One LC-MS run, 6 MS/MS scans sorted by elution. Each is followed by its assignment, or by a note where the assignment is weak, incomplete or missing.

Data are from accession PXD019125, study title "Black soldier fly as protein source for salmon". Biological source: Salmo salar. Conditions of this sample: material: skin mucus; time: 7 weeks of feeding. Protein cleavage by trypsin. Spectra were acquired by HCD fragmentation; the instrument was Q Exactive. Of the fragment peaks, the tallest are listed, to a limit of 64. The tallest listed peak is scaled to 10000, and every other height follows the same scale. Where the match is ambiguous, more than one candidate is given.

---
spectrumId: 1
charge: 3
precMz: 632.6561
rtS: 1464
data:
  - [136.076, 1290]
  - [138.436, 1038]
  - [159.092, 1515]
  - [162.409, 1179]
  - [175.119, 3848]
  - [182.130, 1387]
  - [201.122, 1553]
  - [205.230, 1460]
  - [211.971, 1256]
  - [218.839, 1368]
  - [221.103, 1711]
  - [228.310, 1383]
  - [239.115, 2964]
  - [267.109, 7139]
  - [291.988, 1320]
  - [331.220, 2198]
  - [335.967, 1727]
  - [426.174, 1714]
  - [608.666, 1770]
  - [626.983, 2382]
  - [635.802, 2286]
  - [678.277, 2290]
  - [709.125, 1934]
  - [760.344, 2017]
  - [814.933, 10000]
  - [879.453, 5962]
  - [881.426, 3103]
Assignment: HEWQVNGLEDIKDRR as its M+1 isotope
Est. probability: 0.85
Alternatives: something unlisted - 0.15
Protein match: Cofilin-2 (COF2, B5X8Y0); Order not fixed by the main ion series: W3-D13
Assignments:
814.933 y13^2+
267.109 b2
879.453 y14^2+
175.119 y1
239.115 a2
331.220 y2
159.092 imm. W

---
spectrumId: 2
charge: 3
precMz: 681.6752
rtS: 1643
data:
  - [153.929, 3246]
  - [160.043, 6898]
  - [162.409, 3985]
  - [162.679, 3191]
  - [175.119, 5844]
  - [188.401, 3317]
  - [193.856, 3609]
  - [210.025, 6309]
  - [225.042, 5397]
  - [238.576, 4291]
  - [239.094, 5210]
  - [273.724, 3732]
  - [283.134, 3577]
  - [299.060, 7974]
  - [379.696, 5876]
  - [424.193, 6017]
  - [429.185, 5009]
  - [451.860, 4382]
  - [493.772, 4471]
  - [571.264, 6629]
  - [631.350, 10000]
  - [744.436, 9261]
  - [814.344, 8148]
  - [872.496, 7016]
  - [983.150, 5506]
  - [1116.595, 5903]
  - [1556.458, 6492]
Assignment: HSQAFDQLNEQLEQAKR as its M+1 isotope
Est. probability: 0.90
Protein match: Myosin-9 (LOC100380669, A0A1S3S3W2); Order not fixed by the main ion series: H1-A4, D6-Q7, L8-E10, E13-K16
Assignments:
631.350 y5
744.436 y6
814.344 b7
872.496 y7
571.264 b5
424.193 b4
175.119 y1

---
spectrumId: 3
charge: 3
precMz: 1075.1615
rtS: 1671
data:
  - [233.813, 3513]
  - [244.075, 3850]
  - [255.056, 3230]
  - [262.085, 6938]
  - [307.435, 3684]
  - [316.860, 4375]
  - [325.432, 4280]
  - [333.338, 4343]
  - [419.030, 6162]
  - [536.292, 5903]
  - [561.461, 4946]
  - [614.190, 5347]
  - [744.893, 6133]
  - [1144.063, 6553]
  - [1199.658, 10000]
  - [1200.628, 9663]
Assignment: C(+57.02)TC(+57.02)NADTLSVQC(+57.02)EPVKC(+57.02)PPQEIVTC(+57.02)KK as its M+1 isotope
Est. probability: 0.60
Alternatives: something unlisted - 0.40
Assignments:
1199.658 y10
1200.628 y20^2+
262.085 b2
1144.063 y19^2+
536.292 y4
244.075 b2-H2O

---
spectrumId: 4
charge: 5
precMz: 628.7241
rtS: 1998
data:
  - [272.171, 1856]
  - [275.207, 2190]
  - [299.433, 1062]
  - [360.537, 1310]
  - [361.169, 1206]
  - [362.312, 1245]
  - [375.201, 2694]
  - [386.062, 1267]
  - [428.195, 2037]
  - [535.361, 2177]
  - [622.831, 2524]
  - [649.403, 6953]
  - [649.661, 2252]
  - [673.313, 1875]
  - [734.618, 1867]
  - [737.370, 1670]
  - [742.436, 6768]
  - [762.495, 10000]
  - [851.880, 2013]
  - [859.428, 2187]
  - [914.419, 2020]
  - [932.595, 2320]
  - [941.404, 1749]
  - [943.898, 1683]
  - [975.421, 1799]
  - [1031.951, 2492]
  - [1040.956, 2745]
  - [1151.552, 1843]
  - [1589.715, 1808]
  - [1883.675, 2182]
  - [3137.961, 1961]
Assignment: AIEPELRDSSEVHTHDSSTNGLINFLKK as its M+2 isotope
Est. probability: 0.55
Alternatives: something unlisted - 0.45
Assignments:
762.495 y6
649.403 y5
375.201 int(INF)
932.595 y8
275.207 y2
535.361 y4

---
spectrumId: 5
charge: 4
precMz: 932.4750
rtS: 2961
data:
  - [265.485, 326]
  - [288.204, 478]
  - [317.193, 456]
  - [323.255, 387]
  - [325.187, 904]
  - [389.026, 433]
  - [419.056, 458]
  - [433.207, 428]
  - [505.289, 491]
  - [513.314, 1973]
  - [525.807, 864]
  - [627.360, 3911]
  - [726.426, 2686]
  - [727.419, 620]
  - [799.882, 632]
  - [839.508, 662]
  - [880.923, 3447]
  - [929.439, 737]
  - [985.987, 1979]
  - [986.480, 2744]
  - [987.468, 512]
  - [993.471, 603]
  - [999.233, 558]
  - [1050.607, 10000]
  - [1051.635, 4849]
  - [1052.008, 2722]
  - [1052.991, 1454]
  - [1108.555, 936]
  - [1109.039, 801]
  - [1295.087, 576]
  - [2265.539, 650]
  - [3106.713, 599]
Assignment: FVADVQISHGFMHAGYPIMIQSSSAPNLVNPVAAR as its M+2 isotope
Est. probability: 0.90
Protein match: TRPM8 channel-associated factor homolog (LOC106580827, A0A1S3NQR7); Order not fixed by the main ion series: F1-D4, V5-Y16, M19-A25, P26-N27, P31-V32, A33-R35
Assignments:
1050.607 y10
627.360 y6
880.923 b16^2+
986.480 b18^2+ 13C
726.426 y7
985.987 b18^2+
513.314 y5
325.187 int(PNL)
525.807 y10^2+
929.439 b17^2+
839.508 y8
317.193 y3
433.207 b4

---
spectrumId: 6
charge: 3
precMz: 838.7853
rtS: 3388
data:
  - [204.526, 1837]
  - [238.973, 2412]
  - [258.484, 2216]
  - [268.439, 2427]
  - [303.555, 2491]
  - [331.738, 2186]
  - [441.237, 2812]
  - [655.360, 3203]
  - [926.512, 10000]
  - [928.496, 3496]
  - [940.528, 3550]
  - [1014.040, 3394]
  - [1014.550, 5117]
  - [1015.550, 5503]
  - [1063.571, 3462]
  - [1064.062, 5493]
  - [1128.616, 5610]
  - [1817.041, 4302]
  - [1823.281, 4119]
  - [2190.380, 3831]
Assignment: SGIEVFWRPLSDKASALVFFSR as its M+2 isotope
Est. probability: 0.60
Alternatives: something unlisted - 0.40
Assignments:
926.512 y8
1014.550 y17^2+ 13C
940.528 y16^2+
1063.571 y18^2+
1014.040 y17^2+
655.360 y5